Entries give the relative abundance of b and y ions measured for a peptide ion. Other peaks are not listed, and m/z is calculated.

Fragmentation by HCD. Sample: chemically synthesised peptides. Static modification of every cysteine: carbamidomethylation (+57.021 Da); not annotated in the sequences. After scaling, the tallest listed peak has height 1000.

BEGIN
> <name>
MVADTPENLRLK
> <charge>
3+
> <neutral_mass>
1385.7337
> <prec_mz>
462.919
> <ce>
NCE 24
	(147.113,7) y1
	(231.116,133) b2
	(260.197,5) y2
	(302.153,10) b3
	(322.216,5) y5++
	(386.737,1) y6++
	(416.298,9) y3
	(417.180,4) b4
	(435.264,107) y7++
	(485.788,147) y8++
	(518.228,5) b5
	(529.382,7) y4
	(543.301,78) y9++
	(578.820,1000) y10++
	(615.281,1) b6
	(620.821,1) b11++
	(628.354,321) y11++
	(643.425,17) y5
	(772.468,6) y6
	(869.520,49) y7
	(970.568,4) y8
	(1085.595,4) y9
	(1156.632,1) y10
END

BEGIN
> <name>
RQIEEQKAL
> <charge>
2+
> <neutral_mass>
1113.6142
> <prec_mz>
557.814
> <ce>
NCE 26
	(132.102,26) y1
	(203.139,108) y2
	(285.167,14) b2
	(328.672,9) b5++
	(331.234,88) y3
	(392.701,9) b6++
	(398.251,86) b3
	(456.749,128) b7++
	(459.293,41) y4
	(492.267,1000) b8++
	(527.294,135) b4
	(588.335,14) y5
	(656.336,269) b5
	(717.378,6) y6
	(784.395,596) b6
	(912.490,198) b7
	(958.520,8) y8
END

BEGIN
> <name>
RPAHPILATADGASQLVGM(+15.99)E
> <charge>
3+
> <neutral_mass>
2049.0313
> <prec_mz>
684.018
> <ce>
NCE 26
	(148.060,106) y1
	(254.161,22) b2
	(280.159,26) b5++
	(295.096,313) y2
	(336.701,84) b6++
	(352.117,641) y3
	(393.243,126) b7++
	(428.761,138) b8++
	(451.186,239) y4
	(462.257,126) b4
	(479.285,104) b9++
	(514.804,63) b10++
	(564.270,95) y5
	(572.317,187) b11++
	(600.828,236) b12++
	(636.346,295) b13++
	(672.394,75) b6
	(679.862,151) b14++
	(692.328,30) y6
	(743.892,820) b15++
	(779.360,48) y7
	(785.478,46) b7
	(800.434,1000) b16++
	(849.968,636) b17++
	(856.515,83) b8
	(878.479,274) b18++
	(951.996,62) b19++
	(957.563,46) b9
	(1028.600,25) b10
	(1143.627,39) b11
	(1271.686,70) b13
END

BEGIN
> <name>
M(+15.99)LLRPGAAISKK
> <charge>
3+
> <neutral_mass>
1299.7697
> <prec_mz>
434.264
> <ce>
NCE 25
	(147.113,154) y1
	(181.624,1) y3++
	(238.166,27) y4++
	(261.127,86) b2
	(265.660,77) b4++
	(273.684,40) y5++
	(275.208,14) y2
	(309.203,12) y6++
	(314.186,2) b5++
	(342.697,11) b6++
	(362.240,79) y3
	(374.211,34) b3
	(378.215,32) b7++
	(386.240,50) y8++
	(413.734,45) b8++
	(464.290,187) y9++
	(470.276,8) b9++
	(475.324,70) y4
	(513.792,7) b10++
	(520.832,1000) y10++
	(530.312,24) b4
	(577.374,252) y11++
	(617.398,8) y6
	(674.420,9) y7
	(684.386,4) b6
	(755.423,11) b7
	(771.472,40) y8
	(826.460,26) b8
	(939.544,16) b9
	(1026.576,12) b10
END

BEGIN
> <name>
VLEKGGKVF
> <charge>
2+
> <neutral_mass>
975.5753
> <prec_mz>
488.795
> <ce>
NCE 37
	(166.086,1000) y1
	(213.160,911) b2
	(265.155,228) y2
	(318.197,189) y6++
	(356.721,165) b7++
	(382.719,66) y7++
	(393.250,97) y3
	(406.255,123) b8++
	(439.261,230) y8++
	(450.271,77) y4
	(507.293,445) y5
	(527.319,118) b5
	(584.340,159) b6
	(635.388,706) y6
	(712.435,659) b7
	(764.430,575) y7
	(811.504,118) b8
	(877.514,251) y8
END

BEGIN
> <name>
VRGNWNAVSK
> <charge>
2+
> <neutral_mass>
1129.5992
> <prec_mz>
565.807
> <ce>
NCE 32
	(147.113,423) y1
	(234.145,1000) y2
	(256.177,48) b2
	(333.213,127) y3
	(364.185,301) b6++
	(399.704,357) b7++
	(404.250,58) y4
	(427.241,49) b4
	(449.238,40) b8++
	(492.754,45) b9++
	(516.273,24) y9++
	(518.293,29) y5
	(613.320,79) b5
	(727.363,259) b6
	(798.401,818) b7
	(875.437,69) y8
	(897.469,696) b8
	(984.501,215) b9
END

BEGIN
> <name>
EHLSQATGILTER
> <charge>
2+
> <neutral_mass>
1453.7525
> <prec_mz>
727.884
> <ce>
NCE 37
	(175.119,326) y1
	(267.109,1000) b2
	(304.162,39) y2
	(380.193,317) b3
	(518.293,60) y4
	(688.399,139) y6
	(789.446,248) y7
	(860.484,332) y8
	(988.542,188) y9
	(1075.574,781) y10
	(1188.658,591) y11
END

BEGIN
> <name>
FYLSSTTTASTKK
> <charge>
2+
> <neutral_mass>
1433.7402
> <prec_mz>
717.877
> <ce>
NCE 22
	(147.113,102) y1
	(275.208,34) y2
	(311.139,1000) b2
	(376.255,49) y3
	(424.223,270) b3
	(463.287,84) y4
	(506.269,74) y10++
	(511.255,103) b4
	(534.325,46) y5
	(562.812,797) y11++
	(635.372,104) y6
	(644.343,297) y12++
	(699.335,66) b6
	(736.420,174) y7
	(837.468,228) y8
	(924.500,349) y9
	(1011.532,875) y10
	(1124.616,780) y11
	(1287.679,62) y12
	(1288.642,59) b12
END

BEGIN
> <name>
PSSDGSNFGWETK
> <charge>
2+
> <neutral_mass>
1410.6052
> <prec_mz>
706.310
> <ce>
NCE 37
	(147.113,472) y1
	(185.092,875) b2
	(248.160,1000) y2
	(272.124,118) b3
	(377.203,285) y3
	(387.151,350) b4
	(563.282,434) y4
	(620.304,909) y5
	(645.247,116) b7
	(767.372,445) y6
	(792.316,56) b8
	(881.415,213) y7
	(968.447,119) y8
	(1025.469,343) y9
	(1140.496,153) y10
	(1227.528,295) y11
	(1314.560,477) y12
END

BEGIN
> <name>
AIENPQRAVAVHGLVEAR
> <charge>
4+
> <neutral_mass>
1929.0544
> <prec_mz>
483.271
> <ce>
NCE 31
	(175.119,187) y1
	(185.128,226) b2
	(246.156,356) y2
	(375.199,61) y3
	(391.219,666) y7++
	(405.217,17) b7++
	(440.754,45) y8++
	(448.577,16) b13+++
	(474.267,221) y4
	(476.272,27) y9++
	(501.623,281) y14+++
	(539.638,269) y15+++
	(582.652,913) y16+++
	(587.351,131) y5
	(620.346,83) y17+++
	(644.373,1000) y6
	(703.405,27) y13++
	(751.931,334) y14++
	(781.432,244) y7
	(808.953,31) y15++
	(880.500,31) y8
	(951.537,53) y9
END

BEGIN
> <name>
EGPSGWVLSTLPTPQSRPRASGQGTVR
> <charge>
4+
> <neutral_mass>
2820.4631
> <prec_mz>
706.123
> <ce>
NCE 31
	(175.119,74) y1
	(187.071,19) b2
	(284.124,13) b3
	(371.156,12) b4
	(514.783,15) y10++
	(565.640,149) y16+++
	(603.334,94) y17+++
	(614.257,34) b6
	(636.350,8) y12++
	(637.017,171) y18+++
	(666.028,593) y19+++
	(703.722,1000) y20+++
	(713.325,39) b7
	(736.745,847) y21+++
	(748.906,38) y14++
	(775.406,23) y8
	(798.772,225) y22+++
	(799.430,257) y15++
	(817.779,264) y23+++
	(846.789,132) y24+++
	(847.956,107) y16++
	(850.102,19) b25+++
	(879.140,45) y25+++
	(998.538,22) y19++
END

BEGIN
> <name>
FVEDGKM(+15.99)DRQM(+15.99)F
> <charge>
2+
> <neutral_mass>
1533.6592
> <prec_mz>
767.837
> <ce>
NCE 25
	(247.144,503) b2
	(313.122,49) y2
	(376.187,156) b3
	(441.180,61) y3
	(491.214,297) b4
	(522.734,402) y8++
	(548.235,148) b5
	(580.247,415) y9++
	(597.281,237) y4
	(611.780,116) b10++
	(644.768,1000) y10++
	(676.330,91) b6
	(685.297,439) b11++
	(694.303,588) y11++
	(712.308,145) y5
	(823.365,46) b7
	(859.344,236) y6
	(938.392,118) b8
	(987.439,66) y7
	(1044.460,350) y8
	(1094.494,56) b9
	(1159.487,165) y9
	(1222.552,45) b10
	(1288.530,230) y10
END

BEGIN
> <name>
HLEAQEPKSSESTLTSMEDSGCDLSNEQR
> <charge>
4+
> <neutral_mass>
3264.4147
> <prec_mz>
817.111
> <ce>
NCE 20
	(175.119,252) y1
	(303.178,167) y2
	(432.220,229) y3
	(511.222,155) y8++
	(546.263,379) y4
	(546.937,180) b15+++
	(583.249,166) y10++
	(618.796,116) b11++
	(633.295,1000) y5
	(662.642,193) b18+++
	(708.331,388) b6
	(712.836,204) b13++
	(729.995,252) b20+++
	(746.379,271) y6
	(769.378,611) b14++
	(805.384,205) b7
	(819.902,736) b15++
	(861.406,360) y7
	(863.418,498) b16++
	(928.938,195) b17++
	(988.422,157) b27+++
	(993.460,315) b18++
	(1021.437,269) y8
	(1050.973,286) b19++
	(1078.458,334) y9
	(1094.489,226) b20++
	(1123.000,120) b21++
	(1165.490,141) y10
	(1260.529,202) b23++
	(1280.517,301) y11
	(1409.560,166) y12
END

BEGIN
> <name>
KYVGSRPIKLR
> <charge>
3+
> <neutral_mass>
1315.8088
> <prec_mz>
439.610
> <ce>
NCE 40
	(175.119,1000) y1
	(288.203,57) y2
	(463.798,114) y8++
	(513.333,431) y9++
	(594.864,626) y10++
	(626.435,205) y5
	(901.525,35) b8
END